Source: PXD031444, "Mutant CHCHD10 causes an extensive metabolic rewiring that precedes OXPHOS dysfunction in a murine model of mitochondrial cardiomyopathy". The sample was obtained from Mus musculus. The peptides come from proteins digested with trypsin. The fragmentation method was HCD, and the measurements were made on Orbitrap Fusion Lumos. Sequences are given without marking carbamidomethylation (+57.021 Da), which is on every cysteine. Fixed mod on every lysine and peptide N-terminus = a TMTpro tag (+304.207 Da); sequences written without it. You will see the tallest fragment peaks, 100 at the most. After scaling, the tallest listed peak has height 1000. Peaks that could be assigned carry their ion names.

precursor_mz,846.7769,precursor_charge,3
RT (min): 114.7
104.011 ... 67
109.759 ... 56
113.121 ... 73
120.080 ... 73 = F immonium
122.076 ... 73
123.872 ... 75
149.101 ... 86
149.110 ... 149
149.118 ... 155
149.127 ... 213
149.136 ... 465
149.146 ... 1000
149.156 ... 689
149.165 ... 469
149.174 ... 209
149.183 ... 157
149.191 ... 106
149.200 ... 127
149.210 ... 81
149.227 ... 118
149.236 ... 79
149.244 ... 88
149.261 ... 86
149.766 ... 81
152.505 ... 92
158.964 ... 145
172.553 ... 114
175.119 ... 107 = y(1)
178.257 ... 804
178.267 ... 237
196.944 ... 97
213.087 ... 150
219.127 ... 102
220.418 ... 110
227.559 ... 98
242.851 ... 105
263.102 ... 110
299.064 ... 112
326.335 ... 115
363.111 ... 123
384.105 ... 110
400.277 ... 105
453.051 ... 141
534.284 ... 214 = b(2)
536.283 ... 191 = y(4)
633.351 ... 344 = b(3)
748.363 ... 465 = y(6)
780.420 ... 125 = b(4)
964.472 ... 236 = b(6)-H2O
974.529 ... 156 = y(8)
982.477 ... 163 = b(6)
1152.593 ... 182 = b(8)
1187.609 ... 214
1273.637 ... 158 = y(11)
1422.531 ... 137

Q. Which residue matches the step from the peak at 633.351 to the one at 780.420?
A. gap=147.069; residue=phenylalanine (F); residue mass=147.068

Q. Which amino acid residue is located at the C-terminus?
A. Arginine, i.e. R.

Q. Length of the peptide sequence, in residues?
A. Residue count: 20.

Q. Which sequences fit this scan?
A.
1. NDVFDSLGISPDLLPDDFVR, probability 99%

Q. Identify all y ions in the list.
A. y1, y4, y6, y8 and y11.

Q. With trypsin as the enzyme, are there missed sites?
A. No.

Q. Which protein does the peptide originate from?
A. SUMO-activating enzyme subunit 1 (Sae1, Q9R1T2), residues 278 to 297.